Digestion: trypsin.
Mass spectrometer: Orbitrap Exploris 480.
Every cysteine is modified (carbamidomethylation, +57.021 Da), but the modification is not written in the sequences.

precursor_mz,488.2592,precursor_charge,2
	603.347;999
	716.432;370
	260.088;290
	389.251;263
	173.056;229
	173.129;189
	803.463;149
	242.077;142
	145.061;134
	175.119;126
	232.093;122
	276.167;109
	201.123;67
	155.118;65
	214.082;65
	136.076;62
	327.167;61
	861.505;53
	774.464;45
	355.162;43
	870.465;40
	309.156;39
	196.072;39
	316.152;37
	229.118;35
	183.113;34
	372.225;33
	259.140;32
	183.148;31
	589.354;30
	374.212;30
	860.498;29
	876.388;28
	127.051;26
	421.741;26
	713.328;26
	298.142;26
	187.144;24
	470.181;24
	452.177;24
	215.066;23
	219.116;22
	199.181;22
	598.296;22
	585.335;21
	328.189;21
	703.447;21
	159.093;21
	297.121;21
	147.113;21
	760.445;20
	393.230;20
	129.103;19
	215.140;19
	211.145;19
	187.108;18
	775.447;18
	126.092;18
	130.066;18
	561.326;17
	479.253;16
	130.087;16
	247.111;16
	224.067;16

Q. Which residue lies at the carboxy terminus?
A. The residue is arginine (R).

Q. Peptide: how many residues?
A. 9 amino acid residues.

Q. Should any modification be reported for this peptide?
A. None.

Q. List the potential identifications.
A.
1) DGSLDVLTR [99%]

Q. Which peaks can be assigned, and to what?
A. {"a2": 145.061, "b2": 173.056, "int(SL-CO)": 173.129, "y1": 175.119, "int(SL-H2O)": 183.113, "int(LT-CO)": 187.144, "int(SL)": 201.123, "int(LT)": 215.140, "int(LD)": 229.118, "a3": 232.093, "b3-H2O": 242.077, "y2-NH3": 259.140, "b3": 260.088, "y2": 276.167, "int(SLD-H2O)": 298.142, "int(SLD)": 316.152, "int(LDV)": 328.189, "b4-H2O": 355.162, "y3-NH3": 372.225, "y3": 389.251, "y7-H2O^2": 393.230, "y8-H2O^2": 421.741, "prec-H2O^2": 479.253, "y5-H2O": 585.335, "y5": 603.347, "y6": 716.432, "y7": 803.463}

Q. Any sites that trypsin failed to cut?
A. No missed sites.